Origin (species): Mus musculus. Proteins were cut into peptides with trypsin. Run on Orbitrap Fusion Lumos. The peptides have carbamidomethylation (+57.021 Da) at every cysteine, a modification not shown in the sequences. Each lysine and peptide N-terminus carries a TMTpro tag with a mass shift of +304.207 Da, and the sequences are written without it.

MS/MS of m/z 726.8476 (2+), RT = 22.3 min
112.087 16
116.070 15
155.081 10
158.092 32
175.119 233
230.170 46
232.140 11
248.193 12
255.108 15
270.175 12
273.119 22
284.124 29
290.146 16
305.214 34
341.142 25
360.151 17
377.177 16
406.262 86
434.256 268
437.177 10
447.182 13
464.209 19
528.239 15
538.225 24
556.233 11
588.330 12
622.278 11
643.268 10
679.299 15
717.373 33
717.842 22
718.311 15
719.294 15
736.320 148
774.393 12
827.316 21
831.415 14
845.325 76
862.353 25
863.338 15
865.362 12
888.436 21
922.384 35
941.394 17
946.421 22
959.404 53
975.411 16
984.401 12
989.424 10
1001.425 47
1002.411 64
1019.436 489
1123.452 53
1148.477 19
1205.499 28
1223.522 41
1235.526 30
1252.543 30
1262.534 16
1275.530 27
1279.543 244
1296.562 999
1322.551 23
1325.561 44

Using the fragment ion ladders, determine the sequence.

The precursor, m/z 726.8476 with charge state 2+, has neutral mass 1451.681 Da.

y series read C-terminus first; origin at water plus a proton (19.018):
y1 175.119: +156.101 = R
y2 290.146: +115.027 = D
y3 377.177: +87.031 = S
y4 464.209: +87.032 = S
y6 622.278: +158.069 = possibly A + S, or G + T
y7 679.299: +57.021 = G
y8 736.320: +57.021 = G
y9 865.362: +129.042 = E
y10 922.384: +57.022 = G
y11 1019.436: +97.052 = P
Between the last y ion and the whole peptide (MH+): 433.25 = E with the terminal +304.21

Starting from a proton (1.007), the b series reads from the N-terminus:
b1 434.256: +433.249 = E with the terminal +304.21
b3 588.330: +154.074 = possibly G + P
b4 717.373: +129.043 = E
b5 774.393: +57.020 = G
b6 831.415: +57.022 = G
b7 888.436: +57.021 = G

From b 888.436, y 464.209 and the neutral mass: 101.05 = T

Assigned peptide EPGEGGGTSSDR, theoretical mass 1451.681 Da.

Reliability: confident, 99%
Assigned peaks: 112.087 -> imm. R-NH3, 155.081 -> internal PG, 158.092 -> y(1)-NH3, 175.119 -> y(1), 273.119 -> y(2)-NH3, 284.124 -> internal PGE, 290.146 -> y(2), 305.214 -> cleaved tag, 341.142 -> internal PGEG, 360.151 -> y(3)-NH3, 377.177 -> y(3), 406.262 -> a(1), 434.256 -> b(1), 447.182 -> y(4)-NH3, 464.209 -> y(4), 588.330 -> b(3), 622.278 -> y(6), 679.299 -> y(7), 717.373 -> b(4), 717.842 -> precursor-H2O²⁺, 718.311 -> y(8)-H2O, 719.294 -> y(8)-NH3, 736.320 -> y(8), 774.393 -> b(5), 831.415 -> b(6), 865.362 -> y(9), 888.436 -> b(7), 922.384 -> y(10), 1001.425 -> y(11)-H2O, 1002.411 -> y(11)-NH3, 1019.436 -> y(11)